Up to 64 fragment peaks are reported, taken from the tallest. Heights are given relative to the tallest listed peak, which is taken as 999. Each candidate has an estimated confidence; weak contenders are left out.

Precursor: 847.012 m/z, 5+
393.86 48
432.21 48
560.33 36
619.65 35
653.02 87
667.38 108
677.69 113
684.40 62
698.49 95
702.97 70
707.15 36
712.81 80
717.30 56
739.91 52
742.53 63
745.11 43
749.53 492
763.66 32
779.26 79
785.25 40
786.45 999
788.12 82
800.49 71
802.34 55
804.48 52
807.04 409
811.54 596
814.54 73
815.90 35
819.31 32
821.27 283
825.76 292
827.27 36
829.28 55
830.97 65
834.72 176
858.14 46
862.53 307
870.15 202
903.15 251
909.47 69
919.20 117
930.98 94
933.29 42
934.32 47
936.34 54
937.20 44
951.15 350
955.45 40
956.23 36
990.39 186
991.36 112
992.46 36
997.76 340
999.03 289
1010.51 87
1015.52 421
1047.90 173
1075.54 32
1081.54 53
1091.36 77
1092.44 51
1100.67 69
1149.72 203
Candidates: {"[TMT6plex]-ERPEISLPSDFEHTIHVGFDAVTGEFTGM[Oxidation]PEQWAR": 0.98}
Modifications: a TMT 6/10/11-plex tag on the N-terminus and oxidation on M29
Theoretical neutral mass: 4230.0319 Da
Share of listed intensity explained: 27%
Taxon: Mus musculus
Order not shown by the fragments: E1-D10, F11-A21, G24-F26, P30-E31, W33-R35
Peak annotations:
393.86 48 none
432.21 48 y3
560.33 36 y4
619.65 35 none
653.02 87 none
667.38 108 none
677.69 113 b10^2
684.40 62 none
698.49 95 none
702.97 70 none
707.15 36 none
712.81 80 y12^2
717.30 56 none
739.91 52 none
742.53 63 none
745.11 43 none
749.53 492 none
763.66 32 none
779.26 79 none
785.25 40 none
786.45 999 y6
788.12 82 none
800.49 71 none
802.34 55 none
804.48 52 none
807.04 409 none
811.54 596 none
814.54 73 none
815.90 35 none
819.31 32 none
821.27 283 none
825.76 292 none
827.27 36 none
829.28 55 none
830.97 65 none
834.72 176 none
858.14 46 none
862.53 307 none
870.15 202 b21^3
903.15 251 b22^3
909.47 69 none
919.20 117 none
930.98 94 none
933.29 42 y7
934.32 47 none
936.34 54 none
937.20 44 none
951.15 350 none
955.45 40 none
956.23 36 none
990.39 186 y8
991.36 112 y8 iso1
992.46 36 none
997.76 340 none
999.03 289 none
1010.51 87 none
1015.52 421 none
1047.90 173 b26^3
1075.54 32 none
1081.54 53 none
1091.36 77 y9
1092.44 51 y9 iso1
1100.67 69 none
1149.72 203 none

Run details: The sample was sourced from Mus musculus. Recorded for this sample: strain: C57BL/6J background; material: hippocampus; time: postnatal day 20; extract: total proteome (phospho-enrichment flow-through), high-pH reversed-phase fraction; tmt mix: 5 control and 5 Ndr1/2 double knockout hippocampi; fraction: high-pH fraction 4. The enzyme used for digestion was trypsin. Instrument and fragmentation method: Orbitrap Eclipse, CID. Fragment masses are of low resolution, good to about 0.5 m/z.